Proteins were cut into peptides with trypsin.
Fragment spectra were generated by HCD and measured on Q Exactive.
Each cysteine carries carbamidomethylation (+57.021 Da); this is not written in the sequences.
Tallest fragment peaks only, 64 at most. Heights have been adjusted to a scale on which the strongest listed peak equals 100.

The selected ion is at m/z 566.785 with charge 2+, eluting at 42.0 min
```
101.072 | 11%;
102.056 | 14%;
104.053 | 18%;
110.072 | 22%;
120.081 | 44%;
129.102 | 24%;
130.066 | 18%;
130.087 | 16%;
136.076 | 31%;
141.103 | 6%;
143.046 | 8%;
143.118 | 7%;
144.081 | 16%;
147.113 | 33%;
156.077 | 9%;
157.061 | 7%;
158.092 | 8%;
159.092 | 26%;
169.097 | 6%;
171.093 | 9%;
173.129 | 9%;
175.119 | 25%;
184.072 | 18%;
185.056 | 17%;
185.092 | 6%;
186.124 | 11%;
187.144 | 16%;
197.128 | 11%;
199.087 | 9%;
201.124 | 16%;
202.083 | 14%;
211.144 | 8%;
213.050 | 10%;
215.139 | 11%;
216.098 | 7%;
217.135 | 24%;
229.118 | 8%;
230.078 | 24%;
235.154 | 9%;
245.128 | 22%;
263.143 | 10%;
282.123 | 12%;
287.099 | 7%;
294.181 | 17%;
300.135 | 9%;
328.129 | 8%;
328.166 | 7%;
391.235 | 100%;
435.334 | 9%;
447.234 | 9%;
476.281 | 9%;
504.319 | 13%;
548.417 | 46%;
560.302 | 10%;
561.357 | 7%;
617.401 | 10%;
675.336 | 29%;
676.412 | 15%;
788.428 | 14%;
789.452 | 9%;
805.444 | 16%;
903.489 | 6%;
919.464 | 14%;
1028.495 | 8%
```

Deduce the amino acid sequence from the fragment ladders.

The 2+ precursor ion, m/z 566.785, has neutral mass 1131.555 Da.

Series: y; read from: C-terminus; start: water plus a proton (19.018):
y1 147.113: +128.095 = K
y2 294.181: +147.068 = F
y3 391.235: +97.054 = P
y4 504.319: +113.084 = L/I
y5 617.401: +113.082 = L/I
y7 789.452: +172.051 = a mass that would fit D + G
y8 903.489: +114.037 = N
Last y ion to MH+: 229.07 = a mass that would fit D + N

Partial sequence: (229.07 Da)N(172.051 Da)LLPFK. L is written for L/I.

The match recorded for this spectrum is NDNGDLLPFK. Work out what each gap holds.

The gap of 229.07 is ND, calculated 229.070.
The gap of 172.051 is GD, calculated 172.048.
Calculated mass 1131.556 Da; observed 1131.555 Da.

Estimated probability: 99%
Labelled peaks: y3 391.235 | F immonium 120.081 | y1 147.113 | y1-H2O 129.102 | b2 230.078 | y2 294.181 | y1-NH3 130.087 | a2 202.083 | y4 504.319 | b2-NH3 213.050 | y5 617.401 | y7 789.452 | int DNG 287.099 | y8 903.489